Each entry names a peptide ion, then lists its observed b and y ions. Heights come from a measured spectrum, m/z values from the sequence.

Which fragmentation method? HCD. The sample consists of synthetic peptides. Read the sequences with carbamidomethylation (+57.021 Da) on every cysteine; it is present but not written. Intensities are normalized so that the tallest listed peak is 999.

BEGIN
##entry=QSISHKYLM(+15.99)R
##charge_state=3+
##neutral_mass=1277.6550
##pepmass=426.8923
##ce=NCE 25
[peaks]
175.1190;130 y1
216.0979;92 b2
299.6545;19 y4 2+
322.1544;77 y2
341.1876;20 b6 2+
363.7020;480 y5 2+
416.2140;85 b4
432.2314;433 y6 2+
435.2384;297 y3
475.7475;999 y7 2+
532.2895;534 y8 2+
552.7789;28 b9 2+
575.8055;662 y9 2+
598.3018;677 y4
726.3967;204 y5
END

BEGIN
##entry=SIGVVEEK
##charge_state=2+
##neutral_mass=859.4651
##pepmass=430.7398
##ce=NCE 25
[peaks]
147.1128;12 y1
201.1234;264 b2
252.6368;1 y4 2+
258.1448;82 b3
276.1554;72 y2
302.1711;2 y5 2+
330.6818;1 y6 2+
357.2133;19 b4
387.2238;20 y7 2+
405.1980;43 y3
456.2816;1 b5
504.2664;108 y4
585.3243;1 b6
603.3348;33 y5
660.3563;999 y6
714.3668;1 b7
773.4404;5 y7
END

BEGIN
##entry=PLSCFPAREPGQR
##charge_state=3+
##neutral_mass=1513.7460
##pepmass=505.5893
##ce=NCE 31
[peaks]
175.1190;40 y1
211.1441;87 b2
229.1295;1 y4 2+
298.1761;20 b3
303.1775;5 y2
360.1990;3 y3
371.7014;3 y6 2+
407.2199;2 y7 2+
455.7463;48 y8 2+
457.2518;96 y4
465.2367;3 b8 2+
529.2805;44 y9 2+
586.2944;11 y5
605.2752;5 b5
606.7952;3 b11 2+
609.2958;90 y10 2+
652.8118;999 y11 2+
670.8244;1 b12 2+
702.3279;2 b6
709.3539;502 y12 2+
910.4854;2 y8
1058.5088;2 b9
END

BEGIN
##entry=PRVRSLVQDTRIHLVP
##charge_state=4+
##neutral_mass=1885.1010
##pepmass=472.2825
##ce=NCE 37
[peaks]
116.0706;665 y1
215.1390;37 y2
254.1611;19 b2
255.1690;22 b4 2+
298.6850;23 b5 2+
355.2270;21 b6 2+
404.7612;20 b7 2+
436.9214;198 b11 3+
465.2820;36 y4
468.7905;28 b8 2+
474.6160;62 b12 3+
511.9669;16 y13 3+
520.3024;999 b13 3+
526.3040;455 b9 2+
557.9970;282 b14 3+
576.8278;11 b10 2+
591.0198;46 b15 3+
654.8784;28 b11 2+
711.4204;55 b12 2+
779.9499;96 b13 2+
836.4919;19 b14 2+
1051.6007;14 b9
END

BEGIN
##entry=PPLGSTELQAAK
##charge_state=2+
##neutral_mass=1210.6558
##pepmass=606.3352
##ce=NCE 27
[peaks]
147.1128;179 y1
195.1128;49 b2
218.1499;182 y2
289.1870;129 y3
308.1969;78 b3
365.2183;34 b4
417.2456;38 y4
452.2504;27 b5
509.2824;26 y10 2+
530.3297;66 y5
553.2980;22 b6
557.8088;999 y11 2+
659.3723;25 y6
682.3406;164 b7
760.4199;45 y7
795.4247;133 b8
847.4520;66 y8
904.4734;369 y9
923.4833;154 b9
994.5204;131 b10
1017.5575;210 y10
1065.5575;132 b11
1114.6102;236 y11
END

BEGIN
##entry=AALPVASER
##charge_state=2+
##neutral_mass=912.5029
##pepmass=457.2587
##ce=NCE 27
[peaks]
143.0815;95 b2
175.1190;28 y1
256.1656;104 b3
281.1532;7 y5 2+
304.1616;3 y2
329.6796;999 y6 2+
353.2183;4 b4
386.2216;142 y7 2+
391.1936;36 y3
462.2307;224 y4
561.2991;118 y5
658.3519;968 y6
771.4359;38 y7
END

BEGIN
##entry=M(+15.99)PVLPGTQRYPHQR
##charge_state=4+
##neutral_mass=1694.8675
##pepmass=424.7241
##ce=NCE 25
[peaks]
175.1190;97 y1
245.0954;29 b2
286.1561;19 y6 3+
303.1775;88 y2
344.1638;44 b3
350.6799;19 y5 2+
362.5248;45 y8 3+
381.5320;59 y9 3+
413.8829;999 y10 3+
428.7305;18 y6 2+
440.2365;27 y3
451.5776;139 y11 3+
457.2479;70 b4
484.6004;11 y12 3+
492.7597;159 y7 2+
498.7684;12 b9 2+
516.9513;194 y13 3+
537.2892;32 y4
543.2836;130 y8 2+
554.3007;29 b5
571.7943;271 y9 2+
580.3000;78 b10 2+
611.3221;77 b6
620.3207;690 y10 2+
676.8627;213 y11 2+
700.3525;13 y5
726.3969;78 y12 2+
END

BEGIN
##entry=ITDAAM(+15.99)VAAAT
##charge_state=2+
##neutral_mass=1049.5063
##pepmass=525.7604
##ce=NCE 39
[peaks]
120.0655;999 y1
191.1026;301 y2
215.1390;236 b2
330.1660;120 b3
401.2031;68 b4
472.2402;246 b5
619.2756;386 b6
718.3440;194 b7
789.3811;37 b8
END